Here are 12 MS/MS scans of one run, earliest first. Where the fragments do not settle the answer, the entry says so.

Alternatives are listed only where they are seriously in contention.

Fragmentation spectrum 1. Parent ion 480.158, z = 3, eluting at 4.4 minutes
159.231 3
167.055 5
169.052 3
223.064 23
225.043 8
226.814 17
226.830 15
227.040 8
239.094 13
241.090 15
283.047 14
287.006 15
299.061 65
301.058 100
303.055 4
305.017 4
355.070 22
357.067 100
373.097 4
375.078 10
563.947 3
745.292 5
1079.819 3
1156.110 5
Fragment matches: no assignments
Proposed peptides: no peptide assigned

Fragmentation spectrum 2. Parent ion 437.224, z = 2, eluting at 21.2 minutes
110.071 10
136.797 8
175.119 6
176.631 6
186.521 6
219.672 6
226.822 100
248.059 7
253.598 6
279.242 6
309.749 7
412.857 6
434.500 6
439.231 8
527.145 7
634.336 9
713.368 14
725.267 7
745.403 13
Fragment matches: no assignments
Proposed peptides: not identified

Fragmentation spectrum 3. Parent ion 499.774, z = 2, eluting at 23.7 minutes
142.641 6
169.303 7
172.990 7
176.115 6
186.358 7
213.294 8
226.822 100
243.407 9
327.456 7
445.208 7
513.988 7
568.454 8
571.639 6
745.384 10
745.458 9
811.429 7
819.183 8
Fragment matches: no assignments
Proposed peptides: no peptide assigned

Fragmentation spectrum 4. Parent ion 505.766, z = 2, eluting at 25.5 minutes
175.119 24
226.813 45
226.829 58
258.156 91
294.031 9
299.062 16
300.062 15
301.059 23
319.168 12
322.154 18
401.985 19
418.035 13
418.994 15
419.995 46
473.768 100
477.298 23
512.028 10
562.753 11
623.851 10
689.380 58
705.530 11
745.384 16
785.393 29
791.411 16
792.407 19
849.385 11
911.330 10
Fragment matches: no assignments
Proposed peptides: none found

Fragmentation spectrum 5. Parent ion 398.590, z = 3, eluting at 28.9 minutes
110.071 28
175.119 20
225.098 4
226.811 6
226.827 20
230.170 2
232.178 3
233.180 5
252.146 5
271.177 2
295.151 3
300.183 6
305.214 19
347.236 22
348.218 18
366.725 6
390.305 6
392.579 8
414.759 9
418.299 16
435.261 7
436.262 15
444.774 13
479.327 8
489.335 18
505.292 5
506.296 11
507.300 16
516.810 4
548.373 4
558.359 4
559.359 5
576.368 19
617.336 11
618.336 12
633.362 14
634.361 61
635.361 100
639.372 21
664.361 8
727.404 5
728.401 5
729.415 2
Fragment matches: no assignments
Proposed peptides: unassigned

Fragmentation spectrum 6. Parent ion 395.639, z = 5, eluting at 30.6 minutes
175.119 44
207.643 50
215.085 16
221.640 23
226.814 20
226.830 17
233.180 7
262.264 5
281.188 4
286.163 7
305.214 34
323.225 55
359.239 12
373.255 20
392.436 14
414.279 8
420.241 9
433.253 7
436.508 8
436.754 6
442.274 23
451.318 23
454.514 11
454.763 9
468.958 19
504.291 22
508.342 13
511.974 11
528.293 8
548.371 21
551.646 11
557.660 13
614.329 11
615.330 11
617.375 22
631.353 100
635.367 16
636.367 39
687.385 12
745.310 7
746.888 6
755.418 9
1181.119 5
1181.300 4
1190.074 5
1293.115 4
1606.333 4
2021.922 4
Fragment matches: no assignments
Proposed peptides: unidentified

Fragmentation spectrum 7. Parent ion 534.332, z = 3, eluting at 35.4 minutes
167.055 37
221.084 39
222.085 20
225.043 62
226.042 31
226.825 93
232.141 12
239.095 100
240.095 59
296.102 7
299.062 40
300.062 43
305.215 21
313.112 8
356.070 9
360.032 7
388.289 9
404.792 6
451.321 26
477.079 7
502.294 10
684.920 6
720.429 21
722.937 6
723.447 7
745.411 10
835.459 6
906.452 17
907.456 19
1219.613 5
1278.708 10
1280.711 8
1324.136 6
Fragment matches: no assignments
Proposed peptides: not identified

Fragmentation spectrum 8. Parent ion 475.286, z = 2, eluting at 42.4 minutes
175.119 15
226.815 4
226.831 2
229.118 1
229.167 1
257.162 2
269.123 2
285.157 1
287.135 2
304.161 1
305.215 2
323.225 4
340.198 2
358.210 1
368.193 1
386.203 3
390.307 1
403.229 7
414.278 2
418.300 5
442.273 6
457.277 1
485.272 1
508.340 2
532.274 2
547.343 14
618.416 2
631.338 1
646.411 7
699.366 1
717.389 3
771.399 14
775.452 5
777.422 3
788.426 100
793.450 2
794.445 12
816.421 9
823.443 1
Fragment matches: no assignments
Proposed peptides: no peptide assigned

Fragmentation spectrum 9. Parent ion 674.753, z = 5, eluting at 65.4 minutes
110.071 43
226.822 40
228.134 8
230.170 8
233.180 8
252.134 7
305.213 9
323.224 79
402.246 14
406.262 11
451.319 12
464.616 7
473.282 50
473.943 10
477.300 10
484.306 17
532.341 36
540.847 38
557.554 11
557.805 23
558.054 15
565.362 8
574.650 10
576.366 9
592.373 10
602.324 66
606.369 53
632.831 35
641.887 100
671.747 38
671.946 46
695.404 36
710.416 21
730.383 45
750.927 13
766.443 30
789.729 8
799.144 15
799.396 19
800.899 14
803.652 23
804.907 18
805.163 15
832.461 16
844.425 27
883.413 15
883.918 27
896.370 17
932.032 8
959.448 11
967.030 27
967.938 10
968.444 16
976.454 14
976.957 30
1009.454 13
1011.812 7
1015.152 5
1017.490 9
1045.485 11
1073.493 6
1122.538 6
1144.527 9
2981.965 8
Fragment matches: no assignments
Proposed peptides: no confident match

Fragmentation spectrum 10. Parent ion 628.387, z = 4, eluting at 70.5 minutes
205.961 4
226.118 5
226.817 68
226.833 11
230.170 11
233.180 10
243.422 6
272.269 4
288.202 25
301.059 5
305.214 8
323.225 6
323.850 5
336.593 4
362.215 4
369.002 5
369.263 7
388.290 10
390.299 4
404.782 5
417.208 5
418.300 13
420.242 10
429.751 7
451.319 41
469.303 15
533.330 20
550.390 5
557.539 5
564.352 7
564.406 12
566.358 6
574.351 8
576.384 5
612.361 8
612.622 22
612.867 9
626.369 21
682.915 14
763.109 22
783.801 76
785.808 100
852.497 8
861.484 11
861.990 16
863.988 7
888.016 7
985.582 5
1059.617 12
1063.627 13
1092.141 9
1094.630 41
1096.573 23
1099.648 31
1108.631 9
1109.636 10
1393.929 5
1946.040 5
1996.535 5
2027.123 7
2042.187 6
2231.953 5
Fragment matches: whole tag (305.214), b1 2+ (369.263), b2 2+ (404.782), y1 (451.319), b3 2+ (469.303), b4 2+ (533.330), y2 (564.406), b9 3+ (574.351), b5 2+ (626.369), b6 2+ (682.915)
Proposed peptides:
1. [+304.2071]-K[+304.2071]AEQWLLSRPEIK[+304.2071] (98%)
Chemical formula: C97[13C]21H195N23[15N]6O29 | Theoretical neutral mass: 2509.5202 Da | Share of listed intensity explained: 17% | Species: Bdellovibrio bacteriovorus

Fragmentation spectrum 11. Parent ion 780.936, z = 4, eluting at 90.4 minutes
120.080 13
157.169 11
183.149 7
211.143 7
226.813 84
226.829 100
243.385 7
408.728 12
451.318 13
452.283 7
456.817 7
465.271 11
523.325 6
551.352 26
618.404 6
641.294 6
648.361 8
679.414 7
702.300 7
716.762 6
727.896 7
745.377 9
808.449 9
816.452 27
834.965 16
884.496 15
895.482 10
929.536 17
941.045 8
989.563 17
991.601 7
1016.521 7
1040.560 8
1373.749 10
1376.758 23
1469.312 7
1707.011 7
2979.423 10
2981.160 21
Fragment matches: Imm-F (120.080), b1 (452.283), b2 (551.352), b3 (679.414), y9 2+ (727.896), b4 (808.449), y11 2+ (834.965), y12 2+ (884.496), b5 (895.482), y13 2+ (941.045), y14 2+ (989.563)
Proposed peptides:
1. [+304.2071]-FVQESFTPLVITENFTQLK[+304.2071]DR (99%)
Chemical formula: C131[13C]14H228N30[15N]4O41 | Theoretical neutral mass: 3119.7152 Da | Share of listed intensity explained: 23% | Species: Bdellovibrio bacteriovorus

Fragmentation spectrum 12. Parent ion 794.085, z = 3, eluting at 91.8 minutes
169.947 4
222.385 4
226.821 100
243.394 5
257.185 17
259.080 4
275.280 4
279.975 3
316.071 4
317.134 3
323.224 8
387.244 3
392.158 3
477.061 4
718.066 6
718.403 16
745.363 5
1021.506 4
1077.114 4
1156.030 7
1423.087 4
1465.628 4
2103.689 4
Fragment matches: no assignments
Proposed peptides: unidentified

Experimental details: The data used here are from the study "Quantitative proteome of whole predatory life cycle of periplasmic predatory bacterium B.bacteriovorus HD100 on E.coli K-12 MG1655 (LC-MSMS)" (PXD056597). Sample source (organism): Bdellovibrio bacteriovorus HD100. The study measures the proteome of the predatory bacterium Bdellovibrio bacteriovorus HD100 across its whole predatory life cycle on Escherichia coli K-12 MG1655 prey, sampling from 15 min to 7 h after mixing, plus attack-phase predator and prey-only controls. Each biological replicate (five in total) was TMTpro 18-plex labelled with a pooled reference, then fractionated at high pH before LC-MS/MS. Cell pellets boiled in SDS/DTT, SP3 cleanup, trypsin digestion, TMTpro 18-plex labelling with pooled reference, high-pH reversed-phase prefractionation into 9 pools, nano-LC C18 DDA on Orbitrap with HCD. The sample: strain: HD100 and K-12 MG1655; material: cell pellet; genotype: wild type; medium: Ca/HEPES buffer. The digestion used trypsin. Instrument used: Orbitrap Fusion Lumos.